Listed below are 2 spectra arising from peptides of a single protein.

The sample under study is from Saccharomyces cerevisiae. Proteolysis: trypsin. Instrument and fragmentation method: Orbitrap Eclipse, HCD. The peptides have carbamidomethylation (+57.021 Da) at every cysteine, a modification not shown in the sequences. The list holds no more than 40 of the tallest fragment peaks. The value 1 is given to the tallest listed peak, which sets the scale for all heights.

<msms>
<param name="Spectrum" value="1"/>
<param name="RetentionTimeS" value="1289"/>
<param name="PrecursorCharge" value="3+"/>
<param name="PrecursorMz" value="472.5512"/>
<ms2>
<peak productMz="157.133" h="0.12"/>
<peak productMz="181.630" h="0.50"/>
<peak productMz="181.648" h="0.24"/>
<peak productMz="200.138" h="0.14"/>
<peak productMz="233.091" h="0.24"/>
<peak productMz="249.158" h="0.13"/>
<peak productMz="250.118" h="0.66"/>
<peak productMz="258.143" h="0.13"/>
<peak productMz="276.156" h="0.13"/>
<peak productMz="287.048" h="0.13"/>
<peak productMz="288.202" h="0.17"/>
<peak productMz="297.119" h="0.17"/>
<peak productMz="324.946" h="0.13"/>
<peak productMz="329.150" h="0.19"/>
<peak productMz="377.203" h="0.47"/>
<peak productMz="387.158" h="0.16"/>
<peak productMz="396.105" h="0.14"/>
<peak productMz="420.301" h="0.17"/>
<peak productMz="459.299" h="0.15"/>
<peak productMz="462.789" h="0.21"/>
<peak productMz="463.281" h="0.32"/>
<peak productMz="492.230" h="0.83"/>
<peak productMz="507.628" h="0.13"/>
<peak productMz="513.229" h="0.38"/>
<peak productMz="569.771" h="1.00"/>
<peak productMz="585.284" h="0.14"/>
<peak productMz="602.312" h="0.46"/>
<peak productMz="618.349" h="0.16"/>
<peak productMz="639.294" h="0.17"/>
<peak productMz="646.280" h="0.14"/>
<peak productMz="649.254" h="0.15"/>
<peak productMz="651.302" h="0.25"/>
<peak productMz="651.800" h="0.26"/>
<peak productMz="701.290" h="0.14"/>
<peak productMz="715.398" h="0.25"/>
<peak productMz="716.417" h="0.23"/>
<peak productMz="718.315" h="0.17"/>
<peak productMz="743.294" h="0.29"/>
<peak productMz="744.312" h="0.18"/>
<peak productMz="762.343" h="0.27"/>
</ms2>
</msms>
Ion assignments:
- 276.16: y2
- 377.20: y3
- 492.23: y4
- 639.29: y5
- 513.23: y8^2
- 569.77: y9^2
- 651.30: y10^2
- 258.14: y2-H2O
- 250.12: a2
- 387.16: int. RDD
- 651.80: y10^2 iso1
Putative peptide: NYIRDDFDTEK
Est. probability: 99%

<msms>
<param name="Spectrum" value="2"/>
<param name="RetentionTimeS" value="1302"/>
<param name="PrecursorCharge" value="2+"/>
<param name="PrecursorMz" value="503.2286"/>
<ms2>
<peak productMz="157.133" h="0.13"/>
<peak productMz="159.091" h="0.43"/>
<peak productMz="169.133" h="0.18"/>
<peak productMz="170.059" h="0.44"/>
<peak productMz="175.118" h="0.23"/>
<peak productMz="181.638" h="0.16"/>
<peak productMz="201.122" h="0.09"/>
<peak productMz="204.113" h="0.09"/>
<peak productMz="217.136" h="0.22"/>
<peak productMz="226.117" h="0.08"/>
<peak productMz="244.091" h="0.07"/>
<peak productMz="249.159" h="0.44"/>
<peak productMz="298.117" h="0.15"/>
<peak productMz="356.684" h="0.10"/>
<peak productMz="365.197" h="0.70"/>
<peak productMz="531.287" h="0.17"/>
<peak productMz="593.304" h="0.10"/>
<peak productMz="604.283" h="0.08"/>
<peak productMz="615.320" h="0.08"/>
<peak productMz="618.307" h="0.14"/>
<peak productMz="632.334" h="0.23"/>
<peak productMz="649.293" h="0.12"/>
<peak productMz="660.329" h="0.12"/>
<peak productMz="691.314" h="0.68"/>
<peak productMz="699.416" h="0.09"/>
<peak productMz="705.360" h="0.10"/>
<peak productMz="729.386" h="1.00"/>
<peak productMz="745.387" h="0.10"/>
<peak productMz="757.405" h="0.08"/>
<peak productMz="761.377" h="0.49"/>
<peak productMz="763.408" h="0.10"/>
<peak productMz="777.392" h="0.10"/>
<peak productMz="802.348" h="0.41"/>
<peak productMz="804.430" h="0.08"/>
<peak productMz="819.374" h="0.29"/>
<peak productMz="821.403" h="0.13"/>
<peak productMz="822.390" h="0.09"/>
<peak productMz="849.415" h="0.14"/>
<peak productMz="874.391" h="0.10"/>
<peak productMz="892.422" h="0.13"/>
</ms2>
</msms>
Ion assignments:
- 175.12: y1
- 604.28: y4
- 691.31: y5
- 819.37: y6
- 802.35: y6-NH3
- 298.12: b2-NH3
- 159.09: imm(W)
Putative peptide: WQSNWER
Est. probability: 99%

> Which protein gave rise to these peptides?
Chitobiosyldiphosphodolichol beta-mannosyltransferase (ALG1, P16661).

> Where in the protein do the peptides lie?
NYIRDDFDTEK (253-263), WQSNWER (434-440).

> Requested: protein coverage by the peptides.
The peptides cover 18 of the 449 residues, i.e. 4%.